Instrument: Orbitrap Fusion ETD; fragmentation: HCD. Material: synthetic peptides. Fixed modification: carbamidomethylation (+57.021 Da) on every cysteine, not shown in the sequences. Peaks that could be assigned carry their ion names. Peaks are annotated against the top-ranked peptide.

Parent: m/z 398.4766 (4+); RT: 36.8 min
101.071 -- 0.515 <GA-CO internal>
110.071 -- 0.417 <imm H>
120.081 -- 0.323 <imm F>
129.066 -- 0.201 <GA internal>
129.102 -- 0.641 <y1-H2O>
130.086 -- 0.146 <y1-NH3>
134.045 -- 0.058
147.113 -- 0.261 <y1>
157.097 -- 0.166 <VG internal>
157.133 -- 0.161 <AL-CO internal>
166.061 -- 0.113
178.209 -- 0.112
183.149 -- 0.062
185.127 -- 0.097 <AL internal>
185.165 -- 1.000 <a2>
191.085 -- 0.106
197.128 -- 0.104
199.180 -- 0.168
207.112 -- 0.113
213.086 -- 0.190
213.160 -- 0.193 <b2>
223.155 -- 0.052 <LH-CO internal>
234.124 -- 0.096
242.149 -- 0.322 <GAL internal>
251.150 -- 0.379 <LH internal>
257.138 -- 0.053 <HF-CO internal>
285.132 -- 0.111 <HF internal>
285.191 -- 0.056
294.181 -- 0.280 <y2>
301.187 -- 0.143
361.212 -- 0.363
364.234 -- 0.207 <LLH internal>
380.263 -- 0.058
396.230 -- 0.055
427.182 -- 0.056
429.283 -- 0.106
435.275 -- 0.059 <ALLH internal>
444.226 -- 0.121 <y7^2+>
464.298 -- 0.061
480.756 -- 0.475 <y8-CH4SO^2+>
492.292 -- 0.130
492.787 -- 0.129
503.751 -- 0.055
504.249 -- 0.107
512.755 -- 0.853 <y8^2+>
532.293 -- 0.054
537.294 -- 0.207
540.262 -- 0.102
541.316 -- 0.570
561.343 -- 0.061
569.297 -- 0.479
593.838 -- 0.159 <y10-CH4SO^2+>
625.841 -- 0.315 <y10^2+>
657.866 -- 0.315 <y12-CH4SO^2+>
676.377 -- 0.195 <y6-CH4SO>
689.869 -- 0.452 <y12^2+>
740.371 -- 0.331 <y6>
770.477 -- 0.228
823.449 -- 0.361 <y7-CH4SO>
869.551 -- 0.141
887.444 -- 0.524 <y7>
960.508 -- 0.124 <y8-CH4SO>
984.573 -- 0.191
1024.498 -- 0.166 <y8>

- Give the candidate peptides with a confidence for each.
  - IVGALLHFGNM(ox)KFK (99%)